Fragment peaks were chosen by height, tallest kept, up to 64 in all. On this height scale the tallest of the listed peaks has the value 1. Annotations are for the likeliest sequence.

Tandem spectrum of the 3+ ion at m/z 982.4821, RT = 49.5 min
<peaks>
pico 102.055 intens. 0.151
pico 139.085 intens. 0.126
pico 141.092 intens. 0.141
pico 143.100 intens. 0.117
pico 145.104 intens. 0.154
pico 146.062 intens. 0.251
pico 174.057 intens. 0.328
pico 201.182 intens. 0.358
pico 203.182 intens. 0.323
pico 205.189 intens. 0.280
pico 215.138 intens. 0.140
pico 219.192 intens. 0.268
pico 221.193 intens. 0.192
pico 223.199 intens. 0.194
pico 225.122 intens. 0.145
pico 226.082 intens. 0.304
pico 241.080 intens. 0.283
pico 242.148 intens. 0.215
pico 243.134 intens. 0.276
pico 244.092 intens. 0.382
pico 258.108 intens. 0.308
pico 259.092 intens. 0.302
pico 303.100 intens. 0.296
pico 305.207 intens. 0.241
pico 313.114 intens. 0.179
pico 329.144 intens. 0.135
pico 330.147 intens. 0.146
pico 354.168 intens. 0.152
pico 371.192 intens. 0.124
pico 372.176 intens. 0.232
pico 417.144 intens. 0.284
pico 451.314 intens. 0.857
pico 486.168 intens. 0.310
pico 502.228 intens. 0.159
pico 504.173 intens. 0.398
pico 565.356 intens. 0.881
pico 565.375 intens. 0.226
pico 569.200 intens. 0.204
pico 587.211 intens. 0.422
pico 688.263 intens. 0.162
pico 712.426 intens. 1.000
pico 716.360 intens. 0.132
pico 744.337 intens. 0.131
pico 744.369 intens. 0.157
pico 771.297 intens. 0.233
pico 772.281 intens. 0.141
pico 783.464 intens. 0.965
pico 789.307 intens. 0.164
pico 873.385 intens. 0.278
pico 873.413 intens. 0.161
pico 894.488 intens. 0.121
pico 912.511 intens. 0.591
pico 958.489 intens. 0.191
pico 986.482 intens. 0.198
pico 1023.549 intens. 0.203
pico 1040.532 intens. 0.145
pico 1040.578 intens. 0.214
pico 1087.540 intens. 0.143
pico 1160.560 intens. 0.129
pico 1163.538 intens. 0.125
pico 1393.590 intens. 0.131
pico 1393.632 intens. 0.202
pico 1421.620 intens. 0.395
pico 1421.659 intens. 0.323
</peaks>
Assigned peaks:
451.314,y1
565.356,y2
712.426,y3
783.464,y4
912.511,y5
1040.578,y6
174.057,b1
303.100,b2
417.144,b3
504.173,b4
1163.538,b10
1421.620,b12
894.488,y5-18
1023.549,y6-17
486.168,b4-18
587.211,b5-18
688.263,b6-18
789.307,b7-18
146.062,a1
215.138,TI internal
225.122,EL-18 internal
226.082,EN-18 internal
241.080,EE-18 internal
242.148,LQ internal
243.134,EL internal
244.092,EN internal
258.108,QE internal
259.092,EE internal
329.144,QEA internal
371.192,ELQ internal
372.176,EEL internal
102.055,E immonium
Best hit: (+42.01)-MENSTTTISREELEELQEAFNK(+304.21) 99%
Modified residues: acetylation on the N-terminus and an iTRAQ 8-plex tag on K22; Chemical formula: C117[13C]7H201N32[15N]O47S; Theoretical neutral mass: 2944.4279 Da; Error: -1.1 ppm; Protein's organism: Felis catus; Stretches of unproven order: T5-R10, L13-L16

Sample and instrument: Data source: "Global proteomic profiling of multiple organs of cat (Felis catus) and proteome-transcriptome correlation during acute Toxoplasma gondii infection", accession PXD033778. Organism of origin: Felis catus. Sample conditions: time: 7 days post-infection. Digestion: trypsin. The instrument in this experiment was TripleTOF 5600.